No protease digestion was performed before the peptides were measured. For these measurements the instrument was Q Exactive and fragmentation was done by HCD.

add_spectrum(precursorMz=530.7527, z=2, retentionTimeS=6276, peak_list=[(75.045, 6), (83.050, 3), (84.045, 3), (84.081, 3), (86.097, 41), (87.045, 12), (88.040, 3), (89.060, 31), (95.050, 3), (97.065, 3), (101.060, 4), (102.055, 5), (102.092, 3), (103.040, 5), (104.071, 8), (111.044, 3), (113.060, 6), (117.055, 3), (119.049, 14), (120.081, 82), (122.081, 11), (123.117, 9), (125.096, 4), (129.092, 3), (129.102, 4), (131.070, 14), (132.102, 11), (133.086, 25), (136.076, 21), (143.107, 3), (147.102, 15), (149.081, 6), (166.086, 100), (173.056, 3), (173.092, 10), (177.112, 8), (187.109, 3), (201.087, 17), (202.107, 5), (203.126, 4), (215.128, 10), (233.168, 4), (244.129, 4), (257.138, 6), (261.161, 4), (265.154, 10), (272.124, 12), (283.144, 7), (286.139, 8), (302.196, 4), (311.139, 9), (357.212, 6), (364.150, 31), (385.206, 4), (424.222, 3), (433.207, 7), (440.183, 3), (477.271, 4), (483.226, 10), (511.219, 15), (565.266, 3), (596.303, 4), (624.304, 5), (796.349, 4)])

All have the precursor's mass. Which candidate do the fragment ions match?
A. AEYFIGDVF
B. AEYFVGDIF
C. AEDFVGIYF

AEYFIGDVF, labeled A. Number of matched b and y ions: 7 for A, 4 for B and 2 for C.

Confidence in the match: 0.99
Peak labels: 84.045 -> immonium E-H2O, 86.097 -> immonium L/I, 88.040 -> immonium D, 102.055 -> immonium E, 120.081 -> immonium F, 136.076 -> immonium Y, 166.086 -> y1, 173.056 -> internal-GD, 173.092 -> a2, 201.087 -> b2, 261.161 -> internal-FI, 265.154 -> y2, 272.124 -> internal-GDV, 283.144 -> internal-YF-CO, 286.139 -> internal-IGD, 311.139 -> internal-YF, 364.150 -> b3, 385.206 -> internal-IGDV, 424.222 -> internal-YFI, 433.207 -> internal-FIGD, 440.183 -> internal-EYF, 483.226 -> a4, 511.219 -> b4, 624.304 -> b5, 796.349 -> b7